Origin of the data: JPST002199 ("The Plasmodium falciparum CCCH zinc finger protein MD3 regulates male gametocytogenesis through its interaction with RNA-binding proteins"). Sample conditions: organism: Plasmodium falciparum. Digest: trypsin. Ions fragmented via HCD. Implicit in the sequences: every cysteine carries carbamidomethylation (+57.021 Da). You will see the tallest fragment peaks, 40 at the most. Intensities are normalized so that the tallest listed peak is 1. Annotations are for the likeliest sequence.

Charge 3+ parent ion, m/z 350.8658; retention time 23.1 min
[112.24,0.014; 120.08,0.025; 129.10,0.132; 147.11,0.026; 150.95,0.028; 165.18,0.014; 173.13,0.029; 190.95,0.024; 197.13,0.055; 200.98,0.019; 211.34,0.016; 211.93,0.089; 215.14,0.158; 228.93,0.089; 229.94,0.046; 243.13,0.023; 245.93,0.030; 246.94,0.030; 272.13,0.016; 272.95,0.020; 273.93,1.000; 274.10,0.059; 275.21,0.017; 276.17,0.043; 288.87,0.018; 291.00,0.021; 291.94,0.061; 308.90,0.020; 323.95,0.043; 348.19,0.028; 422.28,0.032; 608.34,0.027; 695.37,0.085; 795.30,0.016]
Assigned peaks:
215.14 a2
129.10 y1-H2O
695.37 y6
422.28 y3
348.19 y6++
608.34 y5
147.11 y1
120.08 immonium F
243.13 b2
275.21 y2
Top hit: LEISGEFKK
Probability: 99%
Modified residues: none
Precursor mass error: -0.1 ppm
Share of listed intensity explained: 23%
Backbone bonds with an ion: 6 of 8